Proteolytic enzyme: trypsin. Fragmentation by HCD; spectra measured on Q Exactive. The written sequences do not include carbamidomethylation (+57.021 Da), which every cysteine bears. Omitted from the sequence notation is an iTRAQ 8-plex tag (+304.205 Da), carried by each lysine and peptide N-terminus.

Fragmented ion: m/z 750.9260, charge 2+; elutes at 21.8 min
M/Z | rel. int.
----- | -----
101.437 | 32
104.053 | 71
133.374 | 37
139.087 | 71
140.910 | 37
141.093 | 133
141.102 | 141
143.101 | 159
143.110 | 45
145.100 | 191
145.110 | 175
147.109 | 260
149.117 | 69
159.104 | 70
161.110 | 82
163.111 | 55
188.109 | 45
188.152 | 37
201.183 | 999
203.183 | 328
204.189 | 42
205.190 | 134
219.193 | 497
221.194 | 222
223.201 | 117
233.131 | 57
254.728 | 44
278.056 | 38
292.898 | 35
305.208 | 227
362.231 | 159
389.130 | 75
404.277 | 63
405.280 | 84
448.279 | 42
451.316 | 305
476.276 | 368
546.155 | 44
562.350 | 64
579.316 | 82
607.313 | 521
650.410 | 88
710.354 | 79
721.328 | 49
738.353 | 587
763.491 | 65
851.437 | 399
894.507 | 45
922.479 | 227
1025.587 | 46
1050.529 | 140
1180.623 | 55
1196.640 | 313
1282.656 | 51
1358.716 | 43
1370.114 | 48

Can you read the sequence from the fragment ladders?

Precursor m/z 750.9260, charge 2+, neutral mass 1499.837 Da.

Here is the y series, read from the C-terminus and starting from water plus a proton (19.018):
y1 451.316: +432.298 = K(+304.21)
y3 650.410: +199.094 = a gap consistent with A + Q
y4 763.491: +113.081 = L/I
From the last y ion to the intact peptide (MH+): 737.35 = a stretch of undetermined residues

Reading the b ions from the N-terminus, with a proton (1.007) as the start:
b1 362.231: +361.224 = G with the terminal +304.21
b2 476.276: +114.045 = N
b3 607.313: +131.037 = M
b4 738.353: +131.040 = M
b5 851.437: +113.084 = L/I
b6 922.479: +71.042 = A
b7 1050.529: +128.050 = Q
Gap between the last b ion and the whole peptide (MH+, less water): 432.31 = K(+304.21)

The matching peptide is GNMMLAQK; 1499.841 Da is its calculated mass. Telling L from I takes more than these masses.

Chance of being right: 99%
Peaks accounted for: 738.353 b4, 607.313 b3, 851.437 b5, 476.276 b2, 451.316 y1, 922.479 b6, 362.231 b1, 1050.529 b7, 650.410 y3, 579.316 a3, 710.354 a4, 104.053 Imm-M, 763.491 y4, 562.350 y2-NH3, 721.328 b4-NH3, 448.279 a2